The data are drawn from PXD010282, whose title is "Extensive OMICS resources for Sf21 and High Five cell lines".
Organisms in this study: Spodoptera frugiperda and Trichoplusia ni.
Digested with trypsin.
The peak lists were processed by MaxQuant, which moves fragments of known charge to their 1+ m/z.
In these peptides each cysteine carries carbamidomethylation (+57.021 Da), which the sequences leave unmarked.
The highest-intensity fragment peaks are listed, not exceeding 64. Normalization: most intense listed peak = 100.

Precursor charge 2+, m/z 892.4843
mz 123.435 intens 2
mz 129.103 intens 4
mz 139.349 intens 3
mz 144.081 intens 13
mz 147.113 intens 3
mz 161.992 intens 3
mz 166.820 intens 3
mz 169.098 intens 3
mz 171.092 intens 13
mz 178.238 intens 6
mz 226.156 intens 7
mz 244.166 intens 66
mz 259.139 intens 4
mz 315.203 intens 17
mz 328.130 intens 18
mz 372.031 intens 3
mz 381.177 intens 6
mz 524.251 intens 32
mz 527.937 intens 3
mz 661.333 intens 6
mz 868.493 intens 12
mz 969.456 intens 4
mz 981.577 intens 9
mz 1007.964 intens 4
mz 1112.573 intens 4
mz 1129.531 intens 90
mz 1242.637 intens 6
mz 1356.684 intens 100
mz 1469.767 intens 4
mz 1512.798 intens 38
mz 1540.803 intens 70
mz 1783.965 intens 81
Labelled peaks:
147.113,y1
244.166,y2
315.203,y3
868.493,b7
981.577,b8
1356.684,b11
1469.767,b12
1540.803,b13
129.103,y1-H2O
226.156,y2-H2O
1783.965,precursor
169.098,int AP
Call: LRELNEIIMEDIAPK [strong]
Mods: none
Formula: C78H134N20O25S
Monoisotopic mass: 1782.9550 Da
Mass error: -0.5 ppm
Share of listed intensity explained: 59%
Bond coverage: 6 of 14
Precursor neutral mass: 1782.954 Da
Order taken from the database: L1-I7, M9-D11